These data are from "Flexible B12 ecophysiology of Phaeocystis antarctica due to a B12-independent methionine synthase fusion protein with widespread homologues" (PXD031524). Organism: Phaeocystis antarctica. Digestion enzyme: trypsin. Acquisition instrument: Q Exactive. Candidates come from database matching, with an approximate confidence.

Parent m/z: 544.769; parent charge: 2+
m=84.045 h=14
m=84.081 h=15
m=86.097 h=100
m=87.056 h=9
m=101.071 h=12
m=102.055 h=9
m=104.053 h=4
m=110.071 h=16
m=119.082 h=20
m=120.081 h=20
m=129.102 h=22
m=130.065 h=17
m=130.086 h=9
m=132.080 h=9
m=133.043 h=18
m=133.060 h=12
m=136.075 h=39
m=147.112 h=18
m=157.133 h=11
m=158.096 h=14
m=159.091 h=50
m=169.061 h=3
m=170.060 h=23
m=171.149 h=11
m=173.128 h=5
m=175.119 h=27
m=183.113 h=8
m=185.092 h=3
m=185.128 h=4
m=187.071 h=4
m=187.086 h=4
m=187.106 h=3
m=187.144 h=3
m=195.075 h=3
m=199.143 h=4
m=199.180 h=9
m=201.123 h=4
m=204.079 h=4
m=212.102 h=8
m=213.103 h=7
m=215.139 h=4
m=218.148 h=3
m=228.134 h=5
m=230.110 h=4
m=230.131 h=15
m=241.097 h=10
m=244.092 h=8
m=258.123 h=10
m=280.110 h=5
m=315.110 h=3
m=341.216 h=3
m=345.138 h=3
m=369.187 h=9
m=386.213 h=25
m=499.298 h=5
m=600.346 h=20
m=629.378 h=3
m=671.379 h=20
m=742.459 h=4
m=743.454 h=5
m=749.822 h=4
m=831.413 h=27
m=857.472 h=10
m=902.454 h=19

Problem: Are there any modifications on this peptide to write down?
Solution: Yes, the peptide bears carbamidomethylation on C3.

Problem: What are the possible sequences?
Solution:
* WAC[Carbamidomethyl]ATIPNR	almost certain

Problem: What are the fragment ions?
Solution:
175.12  y1
386.21  y3
499.30  y4
600.35  y5
671.38  y6
831.41  y7
902.45  y8
258.12  b2
369.19  y3-NH3
230.13  a2
187.14  int TI-CO
212.10  int PN
215.14  int TI
86.10  L/I immonium
87.06  N immonium
133.04  C(cam) immonium
159.09  W immonium